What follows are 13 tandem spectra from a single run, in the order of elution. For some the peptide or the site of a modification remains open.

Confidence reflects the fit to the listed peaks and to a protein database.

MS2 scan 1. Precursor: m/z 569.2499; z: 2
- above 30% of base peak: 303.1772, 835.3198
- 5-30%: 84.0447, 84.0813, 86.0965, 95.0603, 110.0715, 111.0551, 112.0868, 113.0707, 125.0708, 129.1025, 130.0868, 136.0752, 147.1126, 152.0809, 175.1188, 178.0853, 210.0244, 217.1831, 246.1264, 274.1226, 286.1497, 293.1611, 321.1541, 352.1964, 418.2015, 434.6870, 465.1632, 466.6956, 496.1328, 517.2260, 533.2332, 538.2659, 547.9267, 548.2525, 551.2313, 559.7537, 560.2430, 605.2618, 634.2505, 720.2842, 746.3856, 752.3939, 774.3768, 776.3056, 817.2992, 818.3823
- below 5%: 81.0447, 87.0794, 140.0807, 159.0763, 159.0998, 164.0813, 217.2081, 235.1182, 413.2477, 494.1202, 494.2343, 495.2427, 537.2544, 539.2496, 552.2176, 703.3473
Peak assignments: 84.04 is imm(Q-NH3), 112.09 is imm(R-NH3), 136.08 is imm(Y), 175.12 is y1, 178.09 is a1, 286.15 is y2-NH3, 303.18 is y2, 418.20 is y3, 533.23 is y4, 560.24 is prec-H2O++, 605.26 is b4, 720.28 is b5, 776.31 is y6, 817.30 is b6-H2O, 835.32 is b6
Hits:
1. (+42.01)-YRQDDDQR (more likely than not)

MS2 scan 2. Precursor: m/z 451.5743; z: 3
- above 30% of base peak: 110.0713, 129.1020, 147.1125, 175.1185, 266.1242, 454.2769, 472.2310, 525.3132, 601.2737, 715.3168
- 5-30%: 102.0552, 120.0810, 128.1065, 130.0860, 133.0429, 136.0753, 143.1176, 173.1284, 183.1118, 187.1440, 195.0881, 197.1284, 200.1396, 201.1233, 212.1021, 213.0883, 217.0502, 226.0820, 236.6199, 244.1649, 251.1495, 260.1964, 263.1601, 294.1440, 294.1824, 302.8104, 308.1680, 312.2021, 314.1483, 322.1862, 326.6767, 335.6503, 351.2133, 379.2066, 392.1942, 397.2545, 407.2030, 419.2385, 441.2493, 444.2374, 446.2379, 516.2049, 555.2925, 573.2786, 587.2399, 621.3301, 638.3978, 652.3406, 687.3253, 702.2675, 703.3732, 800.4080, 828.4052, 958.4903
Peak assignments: 102.06 is imm(E), 110.07 is imm(H), 129.10 is y1-H2O, 130.09 is y1-NH3, 133.04 is imm(C(cam)), 147.11 is y1, 195.09 is int. GH, 236.62 is b3++, 251.15 is int. HL, 260.20 is y2, 263.16 is y5++, 266.12 is int. AGH, 312.20 is b2, 379.21 is int. IAGH, 397.25 is y3, 441.25 is y8++, 444.24 is a3, 454.28 is y4, 472.23 is b3, 525.31 is y5, 573.28 is a4, 601.27 is b4, 638.40 is y6, 687.33 is a5, 715.32 is b5, 800.41 is a6, 828.41 is b6
Hits:
1. (+42.01)-RLC(+57.02)ENIAGHLK (highly likely)
Modified residues: acetylation on the N-terminus and carbamidomethylation on C3; Matched intensity: 64%; Order not fixed by the main ion series: R1-L2

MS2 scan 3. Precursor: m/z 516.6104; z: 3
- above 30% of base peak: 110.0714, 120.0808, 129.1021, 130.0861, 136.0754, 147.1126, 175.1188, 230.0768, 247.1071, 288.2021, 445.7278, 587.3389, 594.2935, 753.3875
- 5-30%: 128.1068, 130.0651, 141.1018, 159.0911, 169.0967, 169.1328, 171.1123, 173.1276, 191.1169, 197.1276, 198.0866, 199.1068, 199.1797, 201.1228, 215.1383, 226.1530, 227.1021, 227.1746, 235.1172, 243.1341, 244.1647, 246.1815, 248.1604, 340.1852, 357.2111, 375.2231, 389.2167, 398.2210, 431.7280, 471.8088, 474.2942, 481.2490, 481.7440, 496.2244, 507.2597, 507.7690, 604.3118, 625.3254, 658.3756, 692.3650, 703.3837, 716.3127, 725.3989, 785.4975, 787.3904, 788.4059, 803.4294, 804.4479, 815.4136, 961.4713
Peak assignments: 110.07 is imm(H), 129.10 is y1-H2O, 130.09 is y1-NH3, 147.11 is y1, 248.16 is y2, 340.19 is int. PEL, 389.22 is y7-H2O++, 398.22 is y7++, 445.73 is b8++, 481.25 is b9++, 587.34 is y5, 594.29 is b11++, 625.33 is b5, 658.38 is y6, 753.39 is b7
Hits:
1. (+26.02)-VDRLDGAHAPELTK (about even)

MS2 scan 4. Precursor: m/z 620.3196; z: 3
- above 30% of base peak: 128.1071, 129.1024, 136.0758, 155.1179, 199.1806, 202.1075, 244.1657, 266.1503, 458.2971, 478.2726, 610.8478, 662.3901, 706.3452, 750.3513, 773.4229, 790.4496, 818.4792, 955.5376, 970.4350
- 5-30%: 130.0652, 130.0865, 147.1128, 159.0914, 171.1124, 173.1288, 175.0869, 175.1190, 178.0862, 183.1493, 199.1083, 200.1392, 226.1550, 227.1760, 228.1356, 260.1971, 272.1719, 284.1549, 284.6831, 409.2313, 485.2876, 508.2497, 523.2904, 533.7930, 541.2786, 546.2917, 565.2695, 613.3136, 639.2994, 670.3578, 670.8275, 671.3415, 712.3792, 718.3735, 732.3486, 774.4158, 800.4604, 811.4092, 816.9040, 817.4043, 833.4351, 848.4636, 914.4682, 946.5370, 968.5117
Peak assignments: 129.10 is y1-H2O, 130.09 is y1-NH3, 136.08 is imm(Y), 147.11 is y1, 228.14 is int. LGG, 260.20 is y2, 458.30 is y4, 508.25 is b4, 546.29 is y10-H2O++, 565.27 is b5, 662.39 is y6, 732.35 is b7-H2O, 750.35 is b7, 773.42 is y7-NH3, 790.45 is y7, 946.54 is y9, 970.44 is b9
Hits:
1. (+42.01)-HQSLGGQYGVQGFPTIK (more likely than not)

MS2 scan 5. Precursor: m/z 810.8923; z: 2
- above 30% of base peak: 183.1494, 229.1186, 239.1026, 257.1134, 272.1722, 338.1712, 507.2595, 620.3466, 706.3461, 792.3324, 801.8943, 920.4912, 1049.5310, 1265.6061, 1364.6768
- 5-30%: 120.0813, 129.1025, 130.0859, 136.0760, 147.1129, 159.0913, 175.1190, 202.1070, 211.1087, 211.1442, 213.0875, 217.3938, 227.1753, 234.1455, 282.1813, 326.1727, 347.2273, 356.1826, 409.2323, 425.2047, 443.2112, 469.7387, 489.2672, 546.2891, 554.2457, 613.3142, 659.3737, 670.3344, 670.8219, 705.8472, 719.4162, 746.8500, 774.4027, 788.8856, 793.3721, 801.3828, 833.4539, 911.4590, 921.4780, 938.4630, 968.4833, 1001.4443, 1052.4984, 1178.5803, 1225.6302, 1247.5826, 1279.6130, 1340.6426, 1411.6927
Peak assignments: 129.10 is y1-H2O, 130.09 is y1-NH3, 147.11 is y1, 229.12 is a2, 234.15 is y2, 239.10 is b2-H2O, 257.11 is b2, 338.17 is b3-H2O, 347.23 is y3, 356.18 is b3, 425.20 is b4-H2O, 443.21 is b4, 507.26 is y4, 554.25 is b5-H2O, 620.35 is y5, 719.42 is y6, 801.89 is prec-H2O++, 833.45 is y7, 920.49 is y8, 1001.44 is b9, 1049.53 is y9, 1178.58 is y10, 1247.58 is y11-H2O, 1265.61 is y11, 1364.68 is y12
Hits:
1. (+26.02)-ETVSEESNVLC(+57.02)LSK (highly likely)
Modified residues: an acetaldehyde adduct on the N-terminus and carbamidomethylation on C11; Matched intensity: 53%; Order not fixed by the main ion series: E1-T2

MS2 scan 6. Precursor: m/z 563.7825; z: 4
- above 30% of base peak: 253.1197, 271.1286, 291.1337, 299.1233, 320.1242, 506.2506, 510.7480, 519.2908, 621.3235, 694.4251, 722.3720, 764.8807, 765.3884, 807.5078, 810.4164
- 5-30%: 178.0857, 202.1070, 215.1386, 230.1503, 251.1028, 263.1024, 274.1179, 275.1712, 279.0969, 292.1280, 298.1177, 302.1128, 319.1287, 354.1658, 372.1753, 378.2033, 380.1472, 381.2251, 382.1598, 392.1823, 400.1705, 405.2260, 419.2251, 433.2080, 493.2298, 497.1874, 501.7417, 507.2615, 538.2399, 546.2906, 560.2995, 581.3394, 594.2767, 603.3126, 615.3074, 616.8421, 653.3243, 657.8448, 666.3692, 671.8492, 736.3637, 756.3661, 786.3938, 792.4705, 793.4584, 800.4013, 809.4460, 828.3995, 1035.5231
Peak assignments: 275.17 is y3, 419.23 is y5, 538.24 is b3, 615.31 is b10++, 653.32 is y7, 671.85 is b11++, 736.36 is b12++, 756.37 is b13-NH3++, 764.88 is b13++, 765.39 is b13++ isotope, 800.40 is b14++, 1035.52 is b8
Hits:
1. W(+31.99)RYPSLSLHGIEGAFSGSGAK (highly likely)
Modified residues: dioxidation on W1; Matched intensity: 16%; Order not fixed by the main ion series: W1-Y3, P4-L8, H9-G10, F15-S16, G17-S18, G19-K21

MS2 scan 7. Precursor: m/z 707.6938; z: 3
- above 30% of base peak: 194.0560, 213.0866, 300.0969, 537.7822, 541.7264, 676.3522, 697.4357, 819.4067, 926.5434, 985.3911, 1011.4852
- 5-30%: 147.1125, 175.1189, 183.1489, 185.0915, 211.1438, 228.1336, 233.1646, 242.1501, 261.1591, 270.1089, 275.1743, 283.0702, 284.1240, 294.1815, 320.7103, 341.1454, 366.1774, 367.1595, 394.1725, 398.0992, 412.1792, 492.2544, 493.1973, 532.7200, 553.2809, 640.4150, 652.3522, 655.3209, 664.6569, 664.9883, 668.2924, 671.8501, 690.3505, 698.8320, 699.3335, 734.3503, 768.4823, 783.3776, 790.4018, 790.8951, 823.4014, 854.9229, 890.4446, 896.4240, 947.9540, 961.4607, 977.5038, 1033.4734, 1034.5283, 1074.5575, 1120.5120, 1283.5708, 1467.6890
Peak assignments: 175.12 is y1, 320.71 is y6++, 493.20 is b8++, 532.72 is b9-H2O++, 541.73 is b9++, 640.42 is y6, 668.29 is b12-H2O++, 697.44 is y7, 926.54 is y10, 985.39 is b8
Hits:
1. (+26.02)-ISM(+15.99)SHEEEPLGTAGPLALAR (less likely)

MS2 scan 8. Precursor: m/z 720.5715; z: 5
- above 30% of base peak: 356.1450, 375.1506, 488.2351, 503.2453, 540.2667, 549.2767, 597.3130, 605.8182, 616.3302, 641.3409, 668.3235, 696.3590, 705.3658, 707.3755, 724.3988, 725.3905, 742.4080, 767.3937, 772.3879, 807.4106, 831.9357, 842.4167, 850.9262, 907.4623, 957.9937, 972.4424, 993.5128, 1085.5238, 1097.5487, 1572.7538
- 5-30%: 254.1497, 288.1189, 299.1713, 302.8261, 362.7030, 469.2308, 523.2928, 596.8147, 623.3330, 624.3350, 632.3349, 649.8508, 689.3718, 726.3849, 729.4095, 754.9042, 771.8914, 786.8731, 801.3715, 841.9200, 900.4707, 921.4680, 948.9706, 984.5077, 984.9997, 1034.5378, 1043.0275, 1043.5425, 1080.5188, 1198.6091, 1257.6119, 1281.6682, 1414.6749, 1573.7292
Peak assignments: 299.17 is int. AQV, 356.15 is int. PEE, 362.70 is b7-H2O++, 469.23 is int. PEEI, 523.29 is b5-NH3, 540.27 is b10-H2O++, 549.28 is b10++, 596.81 is b11-H2O++, 597.31 is b11-H2O++ isotope, 605.82 is b11++, 624.34 is b6-NH3, 632.33 is b12-H2O++, 641.34 is b12++, 668.32 is int. PEEIAQ, 696.36 is b13-H2O++, 705.37 is b13++, 724.40 is b7-H2O, 725.39 is b7-NH3, 742.41 is b7, 754.90 is b14++, 831.94 is b16-H2O++, 850.93 is y16-H2O++, 1080.52 is b10-NH3, 1097.55 is b10, 1281.67 is b12
Hits:
1. QSKPVTTPEEIAQVATISANGDKDIGNIISDAM(+57.02)K (less likely)
2. QSKPVTTPEEIAQVATISANGDKD(+57.02)IGNIISDAMK (less likely)
3. QSKPVTTPEEIAQVATISANGD(+57.02)KDIGNIISDAMK (less likely)
4. QSKPVTTPEEIAQVATISANGDKDIGNIISD(+57.02)AMK (less likely)
The site of the modification is ambiguous.

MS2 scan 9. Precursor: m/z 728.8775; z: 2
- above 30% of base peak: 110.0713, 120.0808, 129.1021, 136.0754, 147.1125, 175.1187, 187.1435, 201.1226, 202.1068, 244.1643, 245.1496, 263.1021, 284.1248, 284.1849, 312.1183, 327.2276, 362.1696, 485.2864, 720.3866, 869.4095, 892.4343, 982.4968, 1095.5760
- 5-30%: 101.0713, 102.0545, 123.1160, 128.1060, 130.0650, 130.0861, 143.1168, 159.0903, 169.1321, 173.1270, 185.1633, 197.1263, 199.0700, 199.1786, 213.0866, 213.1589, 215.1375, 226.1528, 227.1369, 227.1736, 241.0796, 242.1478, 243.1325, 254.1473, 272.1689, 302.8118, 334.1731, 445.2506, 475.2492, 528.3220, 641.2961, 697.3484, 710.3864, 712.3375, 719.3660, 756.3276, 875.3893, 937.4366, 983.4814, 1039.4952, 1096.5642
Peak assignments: 102.05 is imm(E), 110.07 is imm(H), 136.08 is imm(Y), 175.12 is y1, 263.10 is b2, 334.17 is a3, 362.17 is b3, 475.25 is b4, 641.30 is y5, 756.33 is y6, 869.41 is y7, 982.50 is y8, 1095.58 is y9
Hits:
1. (+42.01)-YGVIILDEAHER (more likely than not)

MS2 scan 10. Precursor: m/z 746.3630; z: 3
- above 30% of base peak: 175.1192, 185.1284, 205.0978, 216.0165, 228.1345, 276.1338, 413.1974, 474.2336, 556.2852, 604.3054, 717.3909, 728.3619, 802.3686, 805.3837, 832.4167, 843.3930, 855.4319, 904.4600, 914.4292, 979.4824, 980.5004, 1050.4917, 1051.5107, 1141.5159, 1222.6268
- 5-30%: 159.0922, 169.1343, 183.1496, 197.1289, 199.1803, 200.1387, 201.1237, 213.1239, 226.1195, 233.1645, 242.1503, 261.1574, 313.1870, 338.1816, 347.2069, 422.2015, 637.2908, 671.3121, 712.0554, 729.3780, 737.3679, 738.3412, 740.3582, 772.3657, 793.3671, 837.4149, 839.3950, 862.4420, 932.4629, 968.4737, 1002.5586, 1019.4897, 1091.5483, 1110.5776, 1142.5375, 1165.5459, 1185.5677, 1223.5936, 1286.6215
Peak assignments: 175.12 is y1, 413.20 is b9-H2O++, 422.20 is b9++, 556.29 is b6, 604.31 is y5, 671.31 is b7, 717.39 is y6, 740.36 is prec-H2O+++, 772.37 is b8, 832.42 is y7, 843.39 is b9, 914.43 is b10, 979.48 is y8, 1141.52 is b13-H2O
Hits:
1. (+27.99)-RGTGGVDTAATGSVFDISNLDR (more likely than not)
2. RGT(+27.99)GGVDTAATGSVFDISNLDR (less likely)
The site of the modification is ambiguous.

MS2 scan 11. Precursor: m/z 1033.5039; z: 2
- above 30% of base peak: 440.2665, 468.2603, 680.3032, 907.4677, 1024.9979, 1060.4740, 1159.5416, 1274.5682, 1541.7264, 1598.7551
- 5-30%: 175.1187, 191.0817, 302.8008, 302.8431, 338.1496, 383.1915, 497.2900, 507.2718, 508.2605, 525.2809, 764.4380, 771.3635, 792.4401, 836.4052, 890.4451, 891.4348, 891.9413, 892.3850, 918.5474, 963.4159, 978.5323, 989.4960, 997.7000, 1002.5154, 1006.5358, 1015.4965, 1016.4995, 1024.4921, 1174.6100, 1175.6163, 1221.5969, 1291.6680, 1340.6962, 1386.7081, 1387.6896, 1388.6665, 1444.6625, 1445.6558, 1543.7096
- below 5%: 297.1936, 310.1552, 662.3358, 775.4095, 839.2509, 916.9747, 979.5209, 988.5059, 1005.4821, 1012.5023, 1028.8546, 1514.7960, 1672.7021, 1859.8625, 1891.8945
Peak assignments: none made
Hits: no reliable match

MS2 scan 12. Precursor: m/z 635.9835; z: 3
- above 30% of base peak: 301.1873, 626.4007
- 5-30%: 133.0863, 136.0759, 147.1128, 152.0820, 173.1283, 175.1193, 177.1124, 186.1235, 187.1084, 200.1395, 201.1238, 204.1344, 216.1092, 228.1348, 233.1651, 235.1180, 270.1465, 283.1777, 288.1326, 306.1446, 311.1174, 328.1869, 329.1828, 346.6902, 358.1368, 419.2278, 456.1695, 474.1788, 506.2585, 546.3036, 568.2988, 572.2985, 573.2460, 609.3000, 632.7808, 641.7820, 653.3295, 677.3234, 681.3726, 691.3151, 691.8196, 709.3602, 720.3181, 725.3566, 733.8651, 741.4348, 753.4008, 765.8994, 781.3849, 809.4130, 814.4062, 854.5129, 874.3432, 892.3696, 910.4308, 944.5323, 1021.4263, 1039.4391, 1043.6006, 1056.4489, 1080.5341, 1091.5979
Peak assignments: 136.08 is imm(Y), 147.11 is y1, 200.14 is y2-H2O, 201.12 is y2-NH3, 288.13 is int. AFS-H2O, 306.14 is int. AFS, 358.14 is b3-H2O, 419.23 is y5, 506.26 is y6, 572.30 is y18+++, 609.30 is y13++, 653.33 is y7, 709.36 is y15++, 765.90 is y16++, 781.38 is y9, 809.41 is y17++, 910.43 is y10, 1080.53 is y12
Hits:
1. (+27.99)-YPSLSLHGIEGAFSGSGAK (highly likely)
Modified residues: formylation on the N-terminus; Matched intensity: 29%; Order not fixed by the main ion series: S5-L6, G8-I9, G11-A12, G15-A18

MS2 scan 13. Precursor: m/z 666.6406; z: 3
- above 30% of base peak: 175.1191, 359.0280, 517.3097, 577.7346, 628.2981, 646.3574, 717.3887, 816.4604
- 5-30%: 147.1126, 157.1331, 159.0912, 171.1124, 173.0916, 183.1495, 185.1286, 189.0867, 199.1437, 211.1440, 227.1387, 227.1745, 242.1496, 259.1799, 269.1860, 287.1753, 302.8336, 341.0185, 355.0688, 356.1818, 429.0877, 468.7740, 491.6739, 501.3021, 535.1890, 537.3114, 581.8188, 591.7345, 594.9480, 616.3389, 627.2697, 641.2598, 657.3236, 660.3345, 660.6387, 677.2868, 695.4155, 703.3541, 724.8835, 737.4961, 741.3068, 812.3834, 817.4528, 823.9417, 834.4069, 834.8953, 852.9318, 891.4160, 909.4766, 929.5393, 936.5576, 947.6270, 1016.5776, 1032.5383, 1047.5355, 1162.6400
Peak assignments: 175.12 is y1, 189.09 is a2, 242.15 is int. GLA, 517.31 is y5, 628.30 is y18+++, 646.36 is y6, 660.64 is prec-H2O+++, 717.39 is y7, 816.46 is y8, 834.41 is y16++, 891.42 is y17++, 929.54 is y9, 1016.58 is y10
Hits:
1. DTNGENIAESLVAEGLATR + a calcium ion in place of two protons (+37.947 Da) (site open) (highly likely)

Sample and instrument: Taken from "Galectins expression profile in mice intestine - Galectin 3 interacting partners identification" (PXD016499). The sample was sourced from Mus musculus. Conditions of this sample: strain: C57BL/6; material: jejunum enterocytes. Proteins were proteolysed with trypsin. Fragmentation = HCD.